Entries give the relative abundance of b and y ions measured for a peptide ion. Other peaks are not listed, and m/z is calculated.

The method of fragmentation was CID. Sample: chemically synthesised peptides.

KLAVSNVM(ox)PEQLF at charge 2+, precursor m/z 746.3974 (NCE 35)
859.47:100(b8) 633.32:80(y5) 663.86:67(b12++)
607.32:24(b11++) 712.44:22(b7) 780.36:19(y6)
1213.62:18(b11) 1080.50:13(y9) 412.29:11(b4)
1085.57:10(b10) 879.43:6(y7) 279.17:5(y2)
1179.57:4(y10) 407.23:3(y3) 499.32:3(b5)
613.37:3(b6) 993.47:3(y8) 313.22:2(b3)
956.52:2(b9) 1250.61:2(y11) 543.29:1(b10++)

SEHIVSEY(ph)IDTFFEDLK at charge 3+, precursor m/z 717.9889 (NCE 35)
651.33:100(y5) 627.26:84(b10++) 677.78:62(b11++)
685.80:59(y10++) 1014.48:56(y8) 798.40:47(y6)
1025.40:41(b8) 504.27:37(y4) 899.45:36(y7)
569.74:32(b9++) 653.33:32(b6) 1003.43:32(b16++)
751.32:30(b12++) 513.20:25(b8++) 889.37:20(b14++)
566.29:18(b5) 824.85:17(b13++) 946.88:17(b15++)
793.84:16(y12++) 260.20:15(y2) 375.22:15(y3)
1138.48:15(b9) 782.37:12(b7) 507.74:10(y8++)
354.14:9(b3) 467.22:9(b4) 564.28:8(y9++)
450.23:7(y7++) 968.44:7(y15++) 326.17:6(y5++)
843.37:6(y13++) 1032.96:6(y16++) 391.69:5(b7++)
1253.51:5(b10) 399.71:4(y6++) 750.32:4(y11++)
1127.56:4(y9) 1354.56:4(b11) 217.08:3(b2)
283.65:3(b5++) 327.17:3(b6++) 1370.59:2(y10)

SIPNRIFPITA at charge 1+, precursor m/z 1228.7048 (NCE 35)
1139.66:100(b10) 1028.59:79(y9) 568.32:70(b5)
828.47:64(b7) 681.40:40(b6) 1038.61:31(b9)
548.31:26(y5) 817.49:24(y7) 931.54:11(y8)
401.24:8(y4) 925.53:6(b8) 1141.67:5(y10)
661.39:3(y6)

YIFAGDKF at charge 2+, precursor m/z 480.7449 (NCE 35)
684.34:100(y6) 277.15:34(b2) 466.23:14(y4)
537.27:13(y5) 795.40:11(b7) 424.22:10(b3)
166.09:5(y1) 495.26:5(b4) 342.67:3(y6++)
398.21:2(b7++) 667.31:2(b6) 797.42:2(y7)
294.18:1(y2) 409.21:1(y3)

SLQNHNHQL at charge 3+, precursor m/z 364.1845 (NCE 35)
445.71:100(y7++) 201.12:18(b2) 381.69:10(y6++)
502.26:7(y8++) 480.23:5(b8++) 324.66:2(y5++)
416.20:1(b7++)

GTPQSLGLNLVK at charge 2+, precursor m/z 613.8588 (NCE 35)
534.82:100(y10++) 643.41:9(y6) 473.31:4(y4)
584.30:4(b6) 843.53:3(y8) 1080.60:3(b11)
754.41:2(b8) 756.50:2(y7) 1068.64:2(y10)
585.35:1(y11++) 586.39:1(y5)

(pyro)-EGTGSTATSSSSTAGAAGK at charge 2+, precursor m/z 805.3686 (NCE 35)
923.44:100(y11) 1024.49:93(y12) 749.38:92(y9)
687.29:88(b8) 836.41:86(y10) 774.33:73(b9)
662.35:59(y8) 1406.60:46(b17) 1335.57:40(b16)
403.23:36(y5) 586.25:33(b7) 1095.53:32(y13)
462.23:29(y11++) 275.17:28(y3) 474.27:28(y6)
575.31:25(y7) 670.82:19(y16++) 1463.62:18(b18)
642.31:15(y15++) 721.34:15(y17++) 327.13:14(b4)
418.71:13(y10++) 1207.51:13(b14) 1264.53:13(b15)
948.39:12(b11) 1035.42:11(b12) 1196.58:11(y14)
346.21:9(y4) 861.36:9(b10) 598.79:7(y14++)
414.16:6(b5) 548.27:4(y13++) 1136.47:4(b13)
512.75:3(y12++) 515.21:3(b6) 270.11:2(b3)
375.19:2(y9++) 1283.61:1(y15)

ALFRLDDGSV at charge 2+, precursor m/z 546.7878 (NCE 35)
488.30:100(b4) 975.49:91(b9) 908.45:73(y8)
416.22:54(b7++) 716.41:51(b6) 831.44:37(b7)
888.46:36(b8) 511.27:25(y9++) 601.38:22(b5)
454.73:21(y8++) 761.38:20(y7) 185.13:13(b2)
492.19:13(y5) 205.12:12(y2) 377.17:12(y4)
605.28:12(y6) 262.14:10(y3) 444.73:10(b8++)
301.19:9(b5++) 332.20:7(b3) 381.19:4(y7++)

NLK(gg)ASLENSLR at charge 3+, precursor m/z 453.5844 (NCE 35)
566.31:100(y9++) 489.28:14(y4) 228.13:10(b2)
445.24:10(y8++) 435.74:7(b7++) 618.32:7(y5)
470.27:6(b3) 409.72:5(y7++) 375.24:4(y3)
622.85:4(y10++) 366.21:3(y6++) 628.34:3(b5)
288.20:2(y2) 309.66:2(y5++) 371.22:2(b6++)
541.31:2(b4) 175.12:1(y1) 245.14:1(y4++)
314.67:1(b5++) 492.76:1(b8++) 592.82:1(b10++)
731.40:1(y6) 741.43:1(b6)

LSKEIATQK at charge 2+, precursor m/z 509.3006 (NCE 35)
409.24:100(y7++) 452.76:90(y8++) 689.38:82(y6)
560.34:51(y5) 447.26:38(y4) 458.26:31(b4)
871.49:26(b8) 817.48:23(y7) 571.34:21(b5)
376.22:18(y3) 642.38:15(b6) 743.43:13(b7)
904.51:10(y8) 201.12:8(b2) 275.17:8(y2)
329.22:8(b3) 372.22:8(b7++) 436.25:8(b8++)
147.11:5(y1) 229.63:5(b4++)

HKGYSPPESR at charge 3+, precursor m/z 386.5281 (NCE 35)
293.15:100(y5++) 488.25:77(y4) 335.67:64(b6++)
573.28:25(b5) 262.15:18(y2) 448.72:16(b8++)
585.30:16(y5) 336.67:7(y6++) 244.63:5(y4++)
287.14:4(b5++) 486.25:4(b4) 391.19:3(y3)
266.16:2(b2) 510.76:2(y9++)

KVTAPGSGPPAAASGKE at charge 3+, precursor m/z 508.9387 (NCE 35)
414.22:100(y9++) 689.38:76(b16++) 563.28:68(y13++)
698.38:59(b8) 730.37:58(y8) 497.31:56(b5)
400.26:41(b4) 491.25:41(y5) 482.27:32(b11++)
420.21:31(y4) 553.30:30(b13++) 562.28:28(y6)
398.22:26(b9++) 442.73:23(y10++) 333.18:22(y3)
596.82:18(b14++) 827.43:14(y9) 641.36:13(b7)
517.79:11(b12++) 554.33:11(b6) 633.32:11(y7)
446.75:9(b10++) 598.80:9(y14++) 349.70:6(b8++)
365.69:6(y8++) 486.24:6(y11++) 148.06:5(y1)
329.22:5(b3) 625.33:5(b15++) 321.18:4(b7++)
649.32:3(y15++) 795.44:3(b9) 884.45:3(y10)
963.53:3(b11) 228.17:2(b2) 276.16:2(y2)
246.13:1(y5++)